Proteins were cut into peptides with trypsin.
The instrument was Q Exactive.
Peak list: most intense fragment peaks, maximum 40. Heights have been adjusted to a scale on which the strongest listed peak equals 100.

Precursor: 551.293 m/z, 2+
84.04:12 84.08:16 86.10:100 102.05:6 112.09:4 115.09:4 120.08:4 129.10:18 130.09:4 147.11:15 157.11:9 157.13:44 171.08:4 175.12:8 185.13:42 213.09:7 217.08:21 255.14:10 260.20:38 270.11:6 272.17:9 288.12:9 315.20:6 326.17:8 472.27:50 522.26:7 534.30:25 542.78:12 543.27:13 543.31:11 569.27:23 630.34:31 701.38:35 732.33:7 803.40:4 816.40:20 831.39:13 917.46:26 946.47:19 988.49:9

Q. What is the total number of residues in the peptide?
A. Residue count: 11.

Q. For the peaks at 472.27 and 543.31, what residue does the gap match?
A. That is a gap of 71.04, so it matches alanine (A) (residue mass 71.04).

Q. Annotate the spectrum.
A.
* 147.11 = y1
* 260.20 = y2
* 472.27 = y4
* 543.31 = y5
* 630.34 = y6
* 701.38 = y7
* 816.40 = y8
* 917.46 = y9
* 988.49 = y10
* 185.13 = b2
* 129.10 = y1-H2O
* 130.09 = y1-NH3
* 157.13 = a2
* 542.78 = prec-NH3²⁺
* 213.09 = int. PD
* 217.08 = int. TN[Deamidated]
* 270.11 = int. ATN[Deamidated]-H2O
* 288.12 = int. ATN[Deamidated]
* 326.17 = int. PDL
* 84.08 = Imm-K-NH3
* 86.10 = Imm-L/I

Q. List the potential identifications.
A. LATN[Deamidated]ASAPDLK (confident, 99%)